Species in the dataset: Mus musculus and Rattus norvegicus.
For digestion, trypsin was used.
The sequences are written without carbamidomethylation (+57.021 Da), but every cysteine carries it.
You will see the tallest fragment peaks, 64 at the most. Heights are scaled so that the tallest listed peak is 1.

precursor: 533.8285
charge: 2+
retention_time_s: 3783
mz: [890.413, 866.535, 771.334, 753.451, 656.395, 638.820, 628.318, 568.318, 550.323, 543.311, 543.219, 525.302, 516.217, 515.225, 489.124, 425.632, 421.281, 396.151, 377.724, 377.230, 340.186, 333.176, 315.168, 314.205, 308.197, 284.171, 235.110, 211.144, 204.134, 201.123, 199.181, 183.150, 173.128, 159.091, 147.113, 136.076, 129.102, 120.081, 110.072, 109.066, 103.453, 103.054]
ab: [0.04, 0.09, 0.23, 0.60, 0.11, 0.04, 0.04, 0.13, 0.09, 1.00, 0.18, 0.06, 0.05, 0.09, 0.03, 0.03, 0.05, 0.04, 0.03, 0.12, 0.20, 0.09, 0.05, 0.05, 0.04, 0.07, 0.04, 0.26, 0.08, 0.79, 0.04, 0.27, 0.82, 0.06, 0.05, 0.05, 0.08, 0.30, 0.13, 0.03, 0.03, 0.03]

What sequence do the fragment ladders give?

Precursor neutral mass is 1065.642 Da (m/z 533.8285, charge state 2+).

y series (read from the C-terminus; start 19.018, water plus a proton):
y1 147.113: +128.095 = K
y2 204.134: +57.021 = G
y3 333.176: +129.042 = E
y5 543.311: +210.135 = a gap that fits L/I + P (order open)
y6 656.395: +113.084 = L/I
y7 753.451: +97.056 = P
y8 866.535: +113.084 = L/I
Intact peptide (MH+) less the final y ion: 200.11 = a gap that fits L/I + S, or T + V (order open)

b ions in order from the N-terminus, measured from a proton (1.007):
b2 201.123: +200.116 = a gap that fits L/I + S, or T + V (order open)
b3 314.205: +113.082 = L/I

Result: [200.116 Da]LPL[210.135 Da]EGK, incomplete where a mass is shown. Each L may be isoleucine.

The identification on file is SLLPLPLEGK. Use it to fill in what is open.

Gap 200.116 -> SL (200.116)
Gap 210.135 -> PL (210.137)
The peptide's calculated mass is 1065.643 Da.

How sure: 99%
Matched peaks: y(1) (147.113); y(2) (204.134); y(3) (333.176); y(5) (543.311); y(6) (656.395); y(7) (753.451); y(7)^2 (377.230); y(8) (866.535); b(2) (201.123); b(3) (314.205); y(1)-H2O (129.102); y(3)-H2O (315.168); y(5)-H2O (525.302); a(2) (173.128); internal-LP-CO (183.150); internal-LP (211.144); internal-PLP (308.197); internal-PLE (340.186); internal-LPLP (421.281); internal-PLPLE (550.323)